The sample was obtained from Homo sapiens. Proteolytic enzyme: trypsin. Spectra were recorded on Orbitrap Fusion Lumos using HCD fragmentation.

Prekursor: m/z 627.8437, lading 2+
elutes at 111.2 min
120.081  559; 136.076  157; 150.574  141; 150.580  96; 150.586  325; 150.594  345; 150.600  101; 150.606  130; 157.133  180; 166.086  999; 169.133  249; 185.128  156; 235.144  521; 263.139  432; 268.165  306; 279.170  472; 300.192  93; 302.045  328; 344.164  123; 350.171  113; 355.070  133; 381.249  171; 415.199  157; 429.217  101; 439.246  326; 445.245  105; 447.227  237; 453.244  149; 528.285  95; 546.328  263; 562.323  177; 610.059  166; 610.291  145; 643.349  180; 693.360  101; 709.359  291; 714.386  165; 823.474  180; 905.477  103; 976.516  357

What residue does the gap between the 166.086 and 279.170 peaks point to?
The interval measures 113.084 and matches leucine or isoleucine (L/I), residue mass 113.084.

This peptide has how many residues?
Its length is 11 residues.

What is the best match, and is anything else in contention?
YVSLVM[+15.9949]PVALF, 99%

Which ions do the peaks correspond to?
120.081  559 F immonium; 136.076  157 Y immonium; 150.574  141 unknown; 150.580  96 unknown; 150.586  325 unknown; 150.594  345 unknown; 150.600  101 unknown; 150.606  130 unknown; 157.133  180 int(AL-CO); 166.086  999 y1; 169.133  249 unknown; 185.128  156 int(AL); 235.144  521 a2; 263.139  432 b2; 268.165  306 int(PVA); 279.170  472 y2; 300.192  93 int(VSL); 302.045  328 unknown; 344.164  123 int(VM[+15.9949]P); 350.171  113 b3; 355.070  133 unknown; 381.249  171 int(PVAL); 415.199  157 int(M[+15.9949]PVA); 429.217  101 unknown; 439.246  326 unknown; 445.245  105 b4-H2O; 447.227  237 int(SLVM[+15.9949]); 453.244  149 unknown; 528.285  95 unknown; 546.328  263 y5; 562.323  177 b5; 610.059  166 unknown; 610.291  145 unknown; 643.349  180 unknown; 693.360  101 y6; 709.359  291 b6; 714.386  165 unknown; 823.474  180 unknown; 905.477  103 b8; 976.516  357 b9

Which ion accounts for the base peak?
That peak, m/z 166.086, is y1: the last residue (F), charge 1+.

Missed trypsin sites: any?
No, none.